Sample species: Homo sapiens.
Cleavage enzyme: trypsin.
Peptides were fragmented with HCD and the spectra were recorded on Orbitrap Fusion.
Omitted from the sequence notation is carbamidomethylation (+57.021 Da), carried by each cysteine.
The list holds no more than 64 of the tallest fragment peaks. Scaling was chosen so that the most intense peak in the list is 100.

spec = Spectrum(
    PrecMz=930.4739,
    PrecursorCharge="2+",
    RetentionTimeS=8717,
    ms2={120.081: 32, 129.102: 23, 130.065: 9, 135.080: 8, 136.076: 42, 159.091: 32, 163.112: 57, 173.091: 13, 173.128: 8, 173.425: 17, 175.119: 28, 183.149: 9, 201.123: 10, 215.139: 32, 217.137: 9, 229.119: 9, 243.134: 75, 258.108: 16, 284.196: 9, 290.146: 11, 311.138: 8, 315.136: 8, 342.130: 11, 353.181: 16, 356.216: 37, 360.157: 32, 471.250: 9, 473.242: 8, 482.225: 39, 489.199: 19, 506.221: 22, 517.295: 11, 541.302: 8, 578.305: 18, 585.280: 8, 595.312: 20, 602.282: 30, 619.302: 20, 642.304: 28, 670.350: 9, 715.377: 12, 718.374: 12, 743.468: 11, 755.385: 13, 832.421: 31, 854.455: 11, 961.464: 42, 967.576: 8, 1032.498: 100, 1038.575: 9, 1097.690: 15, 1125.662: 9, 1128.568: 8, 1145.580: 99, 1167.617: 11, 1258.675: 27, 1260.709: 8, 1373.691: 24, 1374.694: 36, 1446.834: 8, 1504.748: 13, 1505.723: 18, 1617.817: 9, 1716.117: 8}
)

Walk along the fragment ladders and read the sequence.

A neutral mass of 1858.933 Da follows from the precursor at m/z 930.4739 with charge 2+.

y ions read from the C-terminal end; the starting point is water plus a proton (19.018):
y1 175.119: +156.101 = R
y2 290.146: +115.027 = D
y4 506.221: +216.075 = a gap (could be D + T, or E + S, in either order)
y5 619.302: +113.081 = L/I
y6 718.374: +99.072 = V
y7 832.421: +114.047 = N
y8 961.464: +129.043 = E
y9 1032.498: +71.034 = A
y10 1145.580: +113.082 = L/I
y11 1258.675: +113.095 = L/I
y12 1373.691: +115.016 = D
y14 1617.817: +244.126 = a gap (could be F + P, or L/I + M, in either order)
Step from the last y ion to MH+: 242.12 = a gap (could be E + L/I, or K + N, in either order)

Series: b; read from: N-terminus; start: a proton (1.007):
b2 243.134: +242.127 = a gap (could be E + L/I, or K + N, in either order)
b3 356.216: +113.082 = L/I
b5 602.282: +246.066 = a gap (could be D + M, in either order)
b6 715.377: +113.095 = L/I

Joining the ladders at b 356.216 and y 1373.691: 131.04 = M

These steps get as far as [gap 242.127]LMDLLAENVL[gap 216.075]DR, leaving the gaps open. Each L may be isoleucine.

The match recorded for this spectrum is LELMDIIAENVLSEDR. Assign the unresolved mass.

LE weighs 242.127, for the gap of 242.127.
SE weighs 216.075, for the gap of 216.075.
The whole peptide comes to 1858.935 Da, against 1858.933 measured.

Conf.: almost certain, 99%
Assigned peaks: internal-LS-28 = 173.13, y1 = 175.12, internal-LS = 201.12, a2 = 215.14, internal-DI = 229.12, b2 = 243.13, y2 = 290.15, b3 = 356.22, internal-LMD = 360.16, internal-LMDI = 473.24, y4-17 = 489.20, y4 = 506.22, b5 = 602.28, y5 = 619.30, b6 = 715.38, y6 = 718.37, y7 = 832.42, y8 = 961.46, y9 = 1032.50, y10 = 1145.58, y11 = 1258.68, y12 = 1373.69, y12 13C = 1374.69, y14 = 1617.82